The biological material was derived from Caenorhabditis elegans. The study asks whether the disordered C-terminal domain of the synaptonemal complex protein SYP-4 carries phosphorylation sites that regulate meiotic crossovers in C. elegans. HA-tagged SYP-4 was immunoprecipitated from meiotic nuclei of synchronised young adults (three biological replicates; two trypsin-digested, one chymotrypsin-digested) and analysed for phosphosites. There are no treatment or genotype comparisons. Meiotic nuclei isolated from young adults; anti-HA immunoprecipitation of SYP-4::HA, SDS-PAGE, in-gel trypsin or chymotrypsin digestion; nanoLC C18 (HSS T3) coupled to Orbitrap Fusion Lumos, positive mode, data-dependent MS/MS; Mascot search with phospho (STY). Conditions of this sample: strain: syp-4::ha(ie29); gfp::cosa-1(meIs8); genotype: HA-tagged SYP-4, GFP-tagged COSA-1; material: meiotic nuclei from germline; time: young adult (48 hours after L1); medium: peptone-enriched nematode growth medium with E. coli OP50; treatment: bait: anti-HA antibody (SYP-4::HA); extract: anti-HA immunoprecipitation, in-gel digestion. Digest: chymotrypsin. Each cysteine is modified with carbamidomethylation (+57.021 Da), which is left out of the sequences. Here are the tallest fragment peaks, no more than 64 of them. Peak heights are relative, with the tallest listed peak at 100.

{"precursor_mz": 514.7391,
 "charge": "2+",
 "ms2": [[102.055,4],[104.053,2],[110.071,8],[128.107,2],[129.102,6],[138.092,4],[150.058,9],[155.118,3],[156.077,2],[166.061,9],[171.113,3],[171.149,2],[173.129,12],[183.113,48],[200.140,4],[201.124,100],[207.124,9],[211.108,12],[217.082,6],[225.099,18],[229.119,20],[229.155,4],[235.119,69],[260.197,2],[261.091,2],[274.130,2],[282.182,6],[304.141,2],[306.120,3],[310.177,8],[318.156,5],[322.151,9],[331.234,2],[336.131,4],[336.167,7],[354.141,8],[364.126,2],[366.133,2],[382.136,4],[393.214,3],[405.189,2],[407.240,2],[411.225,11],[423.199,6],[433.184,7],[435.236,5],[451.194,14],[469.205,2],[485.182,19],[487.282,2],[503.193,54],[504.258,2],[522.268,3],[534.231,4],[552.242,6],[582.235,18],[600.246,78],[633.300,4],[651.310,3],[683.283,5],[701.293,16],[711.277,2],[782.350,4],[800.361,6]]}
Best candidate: EVVTPHSEM
Match confidence: secure, 99%
Error: -0.8 ppm; Backbone bonds with an ion: 6 of 8; Measured neutral mass: 1027.464 Da; Termini: one end was not made by the enzyme; Order taken from the database: E1-V2, S7-E8
Matched peaks:
a2: 201.124
y5: 600.246
internal-PH: 235.119
y4: 503.193
b2: 229.119
y4-H2O: 485.182
y5-H2O: 582.235
internal-HS: 225.099
y6: 701.293
internal-PHSE: 451.194
b2-H2O: 211.108
b4-H2O: 411.225
internal-PHS: 322.151
internal-PH-CO: 207.124
y1: 150.058
b3-H2O: 310.177
internal-HSE: 354.141
H immonium: 110.071
internal-TPH: 336.167
y7: 800.361
internal-TPHS: 423.199
internal-SE: 217.082
y6-H2O: 683.283
internal-TPH-H2O: 318.156
internal-VTPH: 435.236
y7-H2O: 782.350
a1: 102.055
internal-HSE-H2O: 336.131
y3: 366.133
M immonium: 104.053
y2-H2O: 261.091
internal-PHS-H2O: 304.141